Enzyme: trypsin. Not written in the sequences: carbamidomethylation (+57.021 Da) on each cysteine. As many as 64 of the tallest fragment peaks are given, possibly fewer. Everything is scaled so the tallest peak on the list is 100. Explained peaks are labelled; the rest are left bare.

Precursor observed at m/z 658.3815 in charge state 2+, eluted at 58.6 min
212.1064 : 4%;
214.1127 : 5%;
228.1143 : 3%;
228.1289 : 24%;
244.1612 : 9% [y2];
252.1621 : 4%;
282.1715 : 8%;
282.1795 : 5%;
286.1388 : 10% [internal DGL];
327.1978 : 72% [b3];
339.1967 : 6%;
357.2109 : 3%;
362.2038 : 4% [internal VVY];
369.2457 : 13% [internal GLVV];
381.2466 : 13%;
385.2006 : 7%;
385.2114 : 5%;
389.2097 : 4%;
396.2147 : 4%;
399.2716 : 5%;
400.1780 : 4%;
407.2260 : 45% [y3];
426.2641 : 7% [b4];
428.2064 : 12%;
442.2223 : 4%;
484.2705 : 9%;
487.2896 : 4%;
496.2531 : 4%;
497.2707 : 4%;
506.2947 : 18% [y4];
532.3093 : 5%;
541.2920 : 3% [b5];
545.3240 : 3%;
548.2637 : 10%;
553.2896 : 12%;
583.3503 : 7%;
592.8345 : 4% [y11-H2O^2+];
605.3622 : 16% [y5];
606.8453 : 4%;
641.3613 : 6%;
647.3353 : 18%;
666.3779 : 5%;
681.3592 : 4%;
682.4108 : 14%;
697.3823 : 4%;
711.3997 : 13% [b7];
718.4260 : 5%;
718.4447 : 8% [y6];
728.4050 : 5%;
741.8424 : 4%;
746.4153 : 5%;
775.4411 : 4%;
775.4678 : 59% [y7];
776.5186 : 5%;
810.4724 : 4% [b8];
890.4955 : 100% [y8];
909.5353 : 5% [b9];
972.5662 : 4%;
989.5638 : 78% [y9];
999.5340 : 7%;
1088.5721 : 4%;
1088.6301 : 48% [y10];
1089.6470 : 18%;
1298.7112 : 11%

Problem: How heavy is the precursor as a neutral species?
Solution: Neutral mass = 2 × (m/z − 1.00728) = 1314.748 Da.

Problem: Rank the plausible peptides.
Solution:
1. LNVVDGLVVYPK: confident, 99%

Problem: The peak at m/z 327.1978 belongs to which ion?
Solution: That's b3 at m/z 327.1978, in other words the first 3 residues (LNV), charge 1+.